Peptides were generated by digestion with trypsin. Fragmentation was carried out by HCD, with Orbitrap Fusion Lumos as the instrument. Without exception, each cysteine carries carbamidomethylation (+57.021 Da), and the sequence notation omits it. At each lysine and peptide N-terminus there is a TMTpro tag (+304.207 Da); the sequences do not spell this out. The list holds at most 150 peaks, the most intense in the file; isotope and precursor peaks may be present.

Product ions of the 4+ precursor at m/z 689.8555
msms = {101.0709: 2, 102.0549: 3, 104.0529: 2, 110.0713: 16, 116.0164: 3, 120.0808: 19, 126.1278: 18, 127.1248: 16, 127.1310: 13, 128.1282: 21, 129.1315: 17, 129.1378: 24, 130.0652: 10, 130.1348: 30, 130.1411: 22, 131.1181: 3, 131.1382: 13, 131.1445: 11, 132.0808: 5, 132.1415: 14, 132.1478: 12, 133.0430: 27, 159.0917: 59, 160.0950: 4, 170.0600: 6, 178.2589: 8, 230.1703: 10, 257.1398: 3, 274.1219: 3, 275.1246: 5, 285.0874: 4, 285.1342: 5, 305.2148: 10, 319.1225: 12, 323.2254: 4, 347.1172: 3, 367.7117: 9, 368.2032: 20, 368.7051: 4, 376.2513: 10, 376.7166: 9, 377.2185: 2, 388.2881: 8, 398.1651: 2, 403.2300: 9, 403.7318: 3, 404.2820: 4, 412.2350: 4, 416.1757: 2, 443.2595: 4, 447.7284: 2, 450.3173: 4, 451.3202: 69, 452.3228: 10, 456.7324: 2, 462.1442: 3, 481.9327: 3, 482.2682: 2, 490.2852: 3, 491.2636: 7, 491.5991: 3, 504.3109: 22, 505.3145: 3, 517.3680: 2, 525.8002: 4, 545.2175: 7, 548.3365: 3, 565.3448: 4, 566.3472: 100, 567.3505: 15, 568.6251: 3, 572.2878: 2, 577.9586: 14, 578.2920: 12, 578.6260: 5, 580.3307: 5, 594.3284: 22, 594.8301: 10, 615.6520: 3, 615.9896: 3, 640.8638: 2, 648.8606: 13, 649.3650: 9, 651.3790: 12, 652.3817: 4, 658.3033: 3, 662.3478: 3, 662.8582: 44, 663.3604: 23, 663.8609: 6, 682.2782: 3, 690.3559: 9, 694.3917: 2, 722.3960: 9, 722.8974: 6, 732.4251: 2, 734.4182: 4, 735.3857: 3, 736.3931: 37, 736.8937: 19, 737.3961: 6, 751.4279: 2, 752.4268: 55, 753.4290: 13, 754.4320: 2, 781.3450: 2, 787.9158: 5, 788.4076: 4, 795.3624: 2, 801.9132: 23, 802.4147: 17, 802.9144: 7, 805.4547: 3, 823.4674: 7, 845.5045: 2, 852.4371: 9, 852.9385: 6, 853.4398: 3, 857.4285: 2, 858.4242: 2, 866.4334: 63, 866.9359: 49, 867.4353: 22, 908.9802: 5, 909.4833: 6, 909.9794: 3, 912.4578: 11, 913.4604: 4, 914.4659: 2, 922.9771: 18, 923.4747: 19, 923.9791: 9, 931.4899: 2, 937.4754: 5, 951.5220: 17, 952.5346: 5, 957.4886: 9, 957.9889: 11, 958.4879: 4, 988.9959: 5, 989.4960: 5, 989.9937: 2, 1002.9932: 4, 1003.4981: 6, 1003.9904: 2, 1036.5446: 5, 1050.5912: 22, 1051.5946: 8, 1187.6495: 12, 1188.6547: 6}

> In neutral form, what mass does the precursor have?
Evaluating 4 × (m/z − 1.00728) gives 2755.393 Da.

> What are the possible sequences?
AQFTAQVHHFMELCWDK 0.99

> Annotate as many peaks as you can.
{"101.0709": "Imm-Q", "102.0549": "Imm-E", "104.0529": "Imm-M", "110.0713": "Imm-H", "120.0808": "Imm-F", "126.1278": "tag reporter", "127.1248": "tag reporter", "127.1310": "tag reporter", "128.1282": "tag reporter", "129.1315": "tag reporter", "129.1378": "tag reporter", "130.1348": "tag reporter", "130.1411": "tag reporter", "131.1382": "tag reporter", "131.1445": "tag reporter", "132.1415": "tag reporter", "132.1478": "tag reporter", "133.0430": "Imm-C(cam)", "159.0917": "Imm-W", "160.0950": "Imm-W iso1", "257.1398": "internal HF-CO", "274.1219": "internal LC", "275.1246": "internal HH", "285.1342": "internal HF", "305.2148": "intact tag", "319.1225": "internal CW-CO", "347.1172": "internal CW", "367.7117": "y(3)-H2O++", "368.2032": "y(3)-NH3++", "368.7051": "y(3)-NH3++ iso1", "376.2513": "b(1)", "376.7166": "y(3)++", "377.2185": "y(3)++ iso1", "416.1757": "internal HFM", "447.7284": "y(4)-H2O++", "451.3202": "y(1)", "452.3228": "y(1) iso1", "456.7324": "y(4)++", "462.1442": "internal CWD", "491.2636": "b(10)+++", "491.5991": "b(10)+++ iso1", "504.3109": "b(2)", "505.3145": "b(2) iso1", "545.2175": "internal HFME", "548.3365": "y(2)-H2O", "566.3472": "y(2)", "567.3505": "y(2) iso1", "577.9586": "b(12)+++", "578.2920": "b(12)+++ iso1", "578.6260": "b(12)+++ iso2", "594.3284": "b(8)++", "594.8301": "b(8)++ iso1", "615.6520": "b(13)+++", "615.9896": "b(13)+++ iso1", "651.3790": "b(3)", "652.3817": "b(3) iso1", "662.8582": "b(9)++", "663.3604": "b(9)++ iso1", "663.8609": "b(9)++ iso2", "734.4182": "b(4)-H2O", "736.3931": "b(10)++", "736.8937": "b(10)++ iso1", "737.3961": "b(10)++ iso2", "752.4268": "b(4)", "753.4290": "b(4) iso1", "754.4320": "b(4) iso2", "801.9132": "b(11)++", "802.4147": "b(11)++ iso1", "802.9144": "b(11)++ iso2", "805.4547": "b(5)-H2O", "823.4674": "b(5)", "857.4285": "b(12)-H2O++", "866.4334": "b(12)++", "866.9359": "b(12)++ iso1", "867.4353": "b(12)++ iso2", "912.4578": "y(4)", "913.4604": "y(4) iso1", "914.4659": "y(4) iso2", "922.9771": "b(13)++", "923.4747": "b(13)++ iso1", "923.9791": "b(13)++ iso2", "951.5220": "b(6)", "1002.9932": "b(14)++", "1003.4981": "b(14)++ iso1", "1050.5912": "b(7)", "1051.5946": "b(7) iso1", "1187.6495": "b(8)", "1188.6547": "b(8) iso1"}

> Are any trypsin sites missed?
Missed sites: 0.

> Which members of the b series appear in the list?
b1, b2, b3, b4, b5, b6, b7, b8, b9, b10, b11, b12, b13 and b14.

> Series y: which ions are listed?
y1, y2, y3 and y4.

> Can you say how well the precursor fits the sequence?
The m/z should be 689.8538 in theory, so the error is +2.5 ppm.